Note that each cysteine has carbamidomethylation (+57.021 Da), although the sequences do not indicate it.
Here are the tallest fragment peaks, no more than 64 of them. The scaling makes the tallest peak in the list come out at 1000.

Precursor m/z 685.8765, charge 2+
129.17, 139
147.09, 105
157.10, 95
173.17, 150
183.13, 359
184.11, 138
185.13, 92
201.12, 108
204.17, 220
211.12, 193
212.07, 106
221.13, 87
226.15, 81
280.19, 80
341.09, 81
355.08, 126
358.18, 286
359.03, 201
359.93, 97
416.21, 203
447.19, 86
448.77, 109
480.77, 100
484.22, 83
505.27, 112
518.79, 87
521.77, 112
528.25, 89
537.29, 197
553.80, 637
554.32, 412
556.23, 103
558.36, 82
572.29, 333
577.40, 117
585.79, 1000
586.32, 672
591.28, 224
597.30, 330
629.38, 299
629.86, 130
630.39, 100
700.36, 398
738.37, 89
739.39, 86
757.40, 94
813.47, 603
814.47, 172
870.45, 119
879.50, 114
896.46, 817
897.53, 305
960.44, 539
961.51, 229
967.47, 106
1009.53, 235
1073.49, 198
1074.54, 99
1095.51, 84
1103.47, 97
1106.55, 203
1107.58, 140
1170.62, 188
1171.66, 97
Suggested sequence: ISPIM(ox)IQRPDGK
Assignment confidence: 99%
Modifications: oxidation on M5
Formula: C59H103N17O18S
Theoretical neutral mass: 1369.7388 Da
Error: -0.2 ppm
Intensity explained: 47%
Cleavages seen: 10 of 11
Protein match: Carboxysome assembly protein CcmM (Tery_3849, Q10XY3)
What each peak is:
- y1 +K, 147.09
- y2 +G, 204.17
- y4 +PD, 416.21
- y5 +R, 572.29
- y6 +Q, 700.36
- y7 +I, 813.47
- y8 +M(ox), 960.44
- y8(2+), 480.77
- y9 +I, 1073.49
- y9(2+), 537.29
- y10 +P, 1170.62
- y10(2+), 585.79
- y11(2+) +S, 629.38
- b2 +IS, 201.12
- b5 +PIM(ox), 558.36
- y1-H2O, 129.17
- y5-H2O, 554.32
- b2-H2O, 183.13
- b3-H2O, 280.19
- a2, 173.17
- y7 isotope, 814.47
- y8 isotope, 961.51
- y9 isotope, 1074.54
- y10 isotope, 1171.66

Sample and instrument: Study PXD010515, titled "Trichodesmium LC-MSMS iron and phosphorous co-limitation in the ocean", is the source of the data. The sample was sourced from Trichodesmium erythraeum IMS101. Conditions of this sample: strain: IMS101. Proteolysis: trypsin. The instrument used was Orbitrap Fusion. Fragment m/z values are accurate only to about 0.5.